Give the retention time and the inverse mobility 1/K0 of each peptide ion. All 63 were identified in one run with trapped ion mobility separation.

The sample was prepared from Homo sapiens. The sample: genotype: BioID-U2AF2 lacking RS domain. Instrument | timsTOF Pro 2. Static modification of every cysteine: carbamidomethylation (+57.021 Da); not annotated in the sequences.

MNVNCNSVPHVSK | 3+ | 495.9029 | 38.9 min | 0.818
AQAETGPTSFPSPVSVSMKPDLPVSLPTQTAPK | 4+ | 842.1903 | 87.0 min | 1.079
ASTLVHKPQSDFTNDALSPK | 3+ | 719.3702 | 49.3 min | 0.966
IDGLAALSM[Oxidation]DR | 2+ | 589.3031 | 60.0 min | 0.924
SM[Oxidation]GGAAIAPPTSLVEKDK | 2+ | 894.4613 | 54.8 min | 1.161
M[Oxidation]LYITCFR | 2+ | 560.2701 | 53.9 min | 0.925
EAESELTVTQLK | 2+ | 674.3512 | 56.0 min | 1.001
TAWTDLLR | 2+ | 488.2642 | 74.0 min | 0.858
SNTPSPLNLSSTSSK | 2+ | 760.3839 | 51.4 min | 1.055
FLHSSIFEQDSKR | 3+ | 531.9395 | 45.7 min | 0.865
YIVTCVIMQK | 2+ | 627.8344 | 63.5 min | 0.984
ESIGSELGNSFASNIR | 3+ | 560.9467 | 71.3 min | 0.875
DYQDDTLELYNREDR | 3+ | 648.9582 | 58.5 min | 0.942
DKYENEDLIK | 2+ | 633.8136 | 40.6 min | 0.956
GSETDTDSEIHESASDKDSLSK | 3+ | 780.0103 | 34.1 min | 0.988
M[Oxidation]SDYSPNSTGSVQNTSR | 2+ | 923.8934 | 32.3 min | 1.090
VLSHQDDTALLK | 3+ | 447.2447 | 42.9 min | 0.808
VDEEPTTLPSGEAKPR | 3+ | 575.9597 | 40.2 min | 0.919
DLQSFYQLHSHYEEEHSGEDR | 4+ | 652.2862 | 55.2 min | 0.911
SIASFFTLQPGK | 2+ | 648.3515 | 81.8 min | 0.957
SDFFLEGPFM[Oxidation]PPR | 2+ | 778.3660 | 85.7 min | 1.025
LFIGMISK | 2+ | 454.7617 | 67.6 min | 0.818
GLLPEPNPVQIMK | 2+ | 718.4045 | 79.5 min | 1.024
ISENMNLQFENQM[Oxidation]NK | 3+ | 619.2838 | 57.6 min | 0.870
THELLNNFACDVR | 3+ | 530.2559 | 57.7 min | 0.840
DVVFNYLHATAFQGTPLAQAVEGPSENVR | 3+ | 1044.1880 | 95.2 min | 1.052
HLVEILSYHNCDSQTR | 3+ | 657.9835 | 50.4 min | 0.949
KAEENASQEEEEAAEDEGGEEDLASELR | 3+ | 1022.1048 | 60.9 min | 1.039
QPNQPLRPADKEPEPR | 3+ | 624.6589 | 29.9 min | 0.898
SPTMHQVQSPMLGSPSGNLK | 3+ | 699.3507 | 54.9 min | 0.903
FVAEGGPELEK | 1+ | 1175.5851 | 47.8 min | 1.422
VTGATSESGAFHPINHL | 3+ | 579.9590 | 54.8 min | 0.920
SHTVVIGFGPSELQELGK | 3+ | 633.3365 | 75.9 min | 0.842
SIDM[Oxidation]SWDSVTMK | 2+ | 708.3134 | 62.1 min | 1.000
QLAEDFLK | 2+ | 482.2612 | 60.1 min | 0.867
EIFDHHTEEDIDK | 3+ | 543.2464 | 40.6 min | 0.875
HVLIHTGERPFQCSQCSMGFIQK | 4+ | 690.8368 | 57.3 min | 0.934
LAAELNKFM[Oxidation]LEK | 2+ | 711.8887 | 58.6 min | 1.058
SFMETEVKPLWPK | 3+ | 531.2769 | 70.7 min | 0.903
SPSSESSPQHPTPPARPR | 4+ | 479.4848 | 26.4 min | 0.823
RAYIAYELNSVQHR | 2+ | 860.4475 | 47.4 min | 1.147
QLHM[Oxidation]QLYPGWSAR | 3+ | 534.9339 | 53.1 min | 0.863
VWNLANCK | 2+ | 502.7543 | 47.3 min | 0.858
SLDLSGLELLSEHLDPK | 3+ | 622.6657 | 92.9 min | 0.920
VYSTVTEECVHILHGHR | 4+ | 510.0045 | 45.7 min | 0.860
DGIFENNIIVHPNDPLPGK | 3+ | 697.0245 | 78.3 min | 0.936
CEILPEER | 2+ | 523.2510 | 45.0 min | 0.885
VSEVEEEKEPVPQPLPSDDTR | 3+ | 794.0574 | 54.5 min | 0.956
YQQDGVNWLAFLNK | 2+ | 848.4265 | 92.1 min | 1.089
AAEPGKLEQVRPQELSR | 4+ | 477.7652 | 43.9 min | 0.868
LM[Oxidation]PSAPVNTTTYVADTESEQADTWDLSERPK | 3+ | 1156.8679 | 74.2 min | 1.258
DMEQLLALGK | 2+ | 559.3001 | 78.5 min | 0.903
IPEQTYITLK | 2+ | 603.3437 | 60.3 min | 0.965
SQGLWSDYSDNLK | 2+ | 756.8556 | 65.2 min | 1.042
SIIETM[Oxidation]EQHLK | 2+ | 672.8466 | 40.8 min | 0.999
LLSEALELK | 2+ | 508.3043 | 64.1 min | 0.856
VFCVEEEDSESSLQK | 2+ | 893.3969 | 55.3 min | 1.105
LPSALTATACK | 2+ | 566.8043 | 48.2 min | 0.915
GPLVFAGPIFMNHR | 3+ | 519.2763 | 78.9 min | 0.830
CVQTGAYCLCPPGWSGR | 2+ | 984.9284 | 67.5 min | 1.146
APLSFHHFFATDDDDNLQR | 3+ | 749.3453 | 65.5 min | 0.937
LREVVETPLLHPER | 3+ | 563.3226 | 55.2 min | 0.910
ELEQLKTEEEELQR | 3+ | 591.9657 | 57.0 min | 0.877